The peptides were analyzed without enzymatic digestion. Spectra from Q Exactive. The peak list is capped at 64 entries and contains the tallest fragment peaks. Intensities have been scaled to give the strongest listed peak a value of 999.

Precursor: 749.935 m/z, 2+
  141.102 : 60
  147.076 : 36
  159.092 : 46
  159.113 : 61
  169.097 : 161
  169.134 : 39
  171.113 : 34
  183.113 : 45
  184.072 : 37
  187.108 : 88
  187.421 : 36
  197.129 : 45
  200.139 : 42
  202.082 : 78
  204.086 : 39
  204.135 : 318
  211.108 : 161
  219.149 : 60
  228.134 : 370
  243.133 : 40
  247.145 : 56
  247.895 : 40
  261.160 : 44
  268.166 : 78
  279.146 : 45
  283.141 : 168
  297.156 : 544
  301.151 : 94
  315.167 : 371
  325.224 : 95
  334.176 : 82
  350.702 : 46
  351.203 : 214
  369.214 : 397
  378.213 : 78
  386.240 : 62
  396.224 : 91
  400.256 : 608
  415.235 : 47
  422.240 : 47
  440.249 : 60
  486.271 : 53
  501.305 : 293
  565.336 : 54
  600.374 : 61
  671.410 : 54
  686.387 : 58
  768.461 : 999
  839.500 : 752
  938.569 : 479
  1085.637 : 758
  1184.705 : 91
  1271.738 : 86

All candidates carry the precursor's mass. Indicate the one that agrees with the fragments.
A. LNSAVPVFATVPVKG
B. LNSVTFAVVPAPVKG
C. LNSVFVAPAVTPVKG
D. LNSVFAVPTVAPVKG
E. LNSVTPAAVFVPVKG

Option: C; peptide: LNSVFVAPAVTPVKG. Matches (b and y ions) = 8 for A, 7 for B, 13 for C, 10 for D and 7 for E.

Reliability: firm
Fragment annotation:
m/z 204.135: y(2)
m/z 400.256: y(4)
m/z 501.305: y(5)
m/z 600.374: y(6)
m/z 671.410: y(7)
m/z 768.461: y(8)
m/z 839.500: y(9)
m/z 938.569: y(10)
m/z 1085.637: y(11)
m/z 1184.705: y(12)
m/z 1271.738: y(13)
m/z 228.134: b(2)
m/z 315.167: b(3)
m/z 187.108: y(2)-NH3
m/z 211.108: b(2)-NH3
m/z 297.156: b(3)-H2O
m/z 396.224: b(4)-H2O
m/z 200.139: a(2)
m/z 141.102: int. AP-CO
m/z 169.097: int. AP
m/z 169.134: int. PV-CO
m/z 171.113: int. VA
m/z 184.072: int. NS-H2O
m/z 197.129: int. PV
m/z 202.082: int. NS
m/z 219.149: int. VF-CO
m/z 247.145: int. VF
m/z 268.166: int. VAP
m/z 283.141: int. NSV-H2O
m/z 301.151: int. NSV
m/z 325.224: int. PVK
m/z 334.176: int. SVF
m/z 369.214: int. PAVT
m/z 415.235: int. FVAP
m/z 565.336: int. PAVTPV